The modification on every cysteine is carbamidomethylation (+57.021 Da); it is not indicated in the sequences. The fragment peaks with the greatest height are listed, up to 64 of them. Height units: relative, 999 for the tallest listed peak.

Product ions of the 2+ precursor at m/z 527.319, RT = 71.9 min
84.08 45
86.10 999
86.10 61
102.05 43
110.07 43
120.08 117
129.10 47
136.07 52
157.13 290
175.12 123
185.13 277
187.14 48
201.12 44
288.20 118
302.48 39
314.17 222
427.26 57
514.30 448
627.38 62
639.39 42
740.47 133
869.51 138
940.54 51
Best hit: LAELIPELR - almost certain, 99%
Modifications: none
Elemental formula: C48H84N12O14
Calculated monoisotopic mass: 1052.6230 Da
Explained intensity: 85%
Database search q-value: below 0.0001
Measured neutral mass: 1052.623 Da
Fragment ions: {"imm(L/I)": 86.10, "y4": 514.30, "a2": 157.13, "b2": 185.13, "b3": 314.17, "y7": 869.51, "y6": 740.47, "y1": 175.12, "y2": 288.20, "y5": 627.38, "b4": 427.26, "y8": 940.54, "imm(E)": 102.05}

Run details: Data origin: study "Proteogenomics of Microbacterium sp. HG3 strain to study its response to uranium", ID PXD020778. The sample analysed here came from Microbacterium sp. Proteolytic enzyme: trypsin. Spectrometer: Q Exactive HF.